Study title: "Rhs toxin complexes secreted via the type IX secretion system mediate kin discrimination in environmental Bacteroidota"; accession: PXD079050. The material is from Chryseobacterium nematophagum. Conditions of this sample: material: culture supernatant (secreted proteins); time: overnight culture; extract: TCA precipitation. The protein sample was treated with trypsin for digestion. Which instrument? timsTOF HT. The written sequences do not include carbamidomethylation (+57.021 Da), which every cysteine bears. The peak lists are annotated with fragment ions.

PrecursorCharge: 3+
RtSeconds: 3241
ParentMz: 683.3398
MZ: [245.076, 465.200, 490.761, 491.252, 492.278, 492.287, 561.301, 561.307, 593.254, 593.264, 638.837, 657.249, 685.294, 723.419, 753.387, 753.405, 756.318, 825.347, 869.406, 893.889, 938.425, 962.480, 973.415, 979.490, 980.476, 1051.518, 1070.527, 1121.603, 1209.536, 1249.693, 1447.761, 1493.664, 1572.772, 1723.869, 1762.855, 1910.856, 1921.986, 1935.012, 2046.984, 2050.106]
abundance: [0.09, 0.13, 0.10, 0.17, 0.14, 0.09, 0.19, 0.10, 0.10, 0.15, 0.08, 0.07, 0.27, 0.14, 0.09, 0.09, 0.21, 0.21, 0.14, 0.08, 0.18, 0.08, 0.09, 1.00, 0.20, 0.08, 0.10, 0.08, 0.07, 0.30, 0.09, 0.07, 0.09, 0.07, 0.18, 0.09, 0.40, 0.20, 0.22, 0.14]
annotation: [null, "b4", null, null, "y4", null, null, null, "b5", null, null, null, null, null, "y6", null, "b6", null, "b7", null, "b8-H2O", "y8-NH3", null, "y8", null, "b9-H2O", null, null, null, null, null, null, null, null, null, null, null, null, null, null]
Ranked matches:
  VSDYQYISIPENFPTFK (confidence 0.90)
Mods: none | Monoisotopic mass: 2046.9939 Da | Precursor error: +1.8 ppm | Share of listed intensity explained: 34% | Cleavages seen: 7 of 16 | Measured neutral mass: 2046.998 Da | Order not shown by the fragments: V1-Y4, S8-I9, P10-E11, N12-F13, P14-K17